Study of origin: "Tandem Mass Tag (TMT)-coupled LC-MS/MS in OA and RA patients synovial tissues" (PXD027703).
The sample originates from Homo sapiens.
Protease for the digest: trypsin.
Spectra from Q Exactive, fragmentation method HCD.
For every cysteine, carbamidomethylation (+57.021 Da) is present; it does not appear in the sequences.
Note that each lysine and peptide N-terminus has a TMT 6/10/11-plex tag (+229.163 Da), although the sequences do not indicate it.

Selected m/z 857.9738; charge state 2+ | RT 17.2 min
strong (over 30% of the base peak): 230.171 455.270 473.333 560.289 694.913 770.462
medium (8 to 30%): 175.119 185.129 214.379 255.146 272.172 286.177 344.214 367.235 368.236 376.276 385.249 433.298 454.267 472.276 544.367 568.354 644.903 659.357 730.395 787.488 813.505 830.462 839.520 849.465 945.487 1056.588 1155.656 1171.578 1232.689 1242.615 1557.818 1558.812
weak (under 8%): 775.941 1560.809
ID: NTDVAQSPEAPK (99%)
Molecular formula: C68[13C]8H125N17[15N]2O25; Calculated monoisotopic mass: 1713.9303 Da; Share of listed intensity explained: 48%; Bonds covered: 8 of 11; Precursor neutral mass: 1713.933 Da; Stretches of unproven order: T2-D3, Q6-S7, P8-E9
Assigned peaks: y1 376.28, y2 473.33, y3 544.37, y5 770.46, y8 1056.59, y9 1155.66, b1 344.21, b3 560.29, b4 659.36, b5 730.40, b7 945.49, b9 1171.58, b10 1242.62, p-NH3(2+) 849.47, tag ion 230.17